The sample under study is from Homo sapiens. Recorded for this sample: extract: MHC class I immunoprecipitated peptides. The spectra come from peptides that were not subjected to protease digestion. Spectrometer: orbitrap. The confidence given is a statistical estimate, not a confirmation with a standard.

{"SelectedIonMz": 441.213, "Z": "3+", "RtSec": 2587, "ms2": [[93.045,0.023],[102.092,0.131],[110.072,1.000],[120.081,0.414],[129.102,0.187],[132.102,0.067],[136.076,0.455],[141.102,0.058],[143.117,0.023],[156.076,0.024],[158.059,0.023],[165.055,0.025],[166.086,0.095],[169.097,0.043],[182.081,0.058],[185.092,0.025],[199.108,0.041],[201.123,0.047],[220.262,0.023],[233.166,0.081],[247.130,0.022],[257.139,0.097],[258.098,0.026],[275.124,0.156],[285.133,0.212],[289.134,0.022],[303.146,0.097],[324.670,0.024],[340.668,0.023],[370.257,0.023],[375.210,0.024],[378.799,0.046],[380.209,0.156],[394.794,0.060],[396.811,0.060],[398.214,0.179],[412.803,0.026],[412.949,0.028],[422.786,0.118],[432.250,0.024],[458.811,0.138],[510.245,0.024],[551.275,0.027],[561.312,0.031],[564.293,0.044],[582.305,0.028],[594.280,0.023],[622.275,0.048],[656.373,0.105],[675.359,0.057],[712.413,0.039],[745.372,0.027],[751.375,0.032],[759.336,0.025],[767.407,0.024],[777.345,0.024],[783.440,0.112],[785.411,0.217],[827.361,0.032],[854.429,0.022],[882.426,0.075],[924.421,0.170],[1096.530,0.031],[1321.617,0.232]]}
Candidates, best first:
1) HFIPSYHHHF (almost certain, 99%)
Elemental formula: C65H80N18O13
Theoretical neutral mass: 1320.6152 Da
Bonds covered: 8 of 9
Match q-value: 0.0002
From protein: Meiosis regulator and mRNA stability factor 1 (MARF1, Q9Y4F3)
Protein positions: 1123-1132
Taxon: Homo sapiens
Neutral mass: 1320.617 Da
Residues the ladder does not order: H1-F2
Labelled peaks: immonium H = 110.072 | immonium F = 120.081 | immonium Y = 136.076 | y(1) = 166.086 | internal PS = 185.092 | internal HH-CO = 247.130 | a(2) = 257.139 | internal HH = 275.124 | b(2) = 285.133 | y(4)(2+) = 289.134 | y(2) = 303.146 | b(3)-H2O = 380.209 | b(3) = 398.214 | b(8)(2+) = 510.245 | b(5)-H2O = 564.293 | b(5) = 582.305 | internal PSYHH = 622.275 | b(6) = 745.372 | internal PSYHHH = 759.336 | y(6) = 827.361 | a(7) = 854.429 | b(7) = 882.426 | y(7) = 924.421 | precursor = 1321.617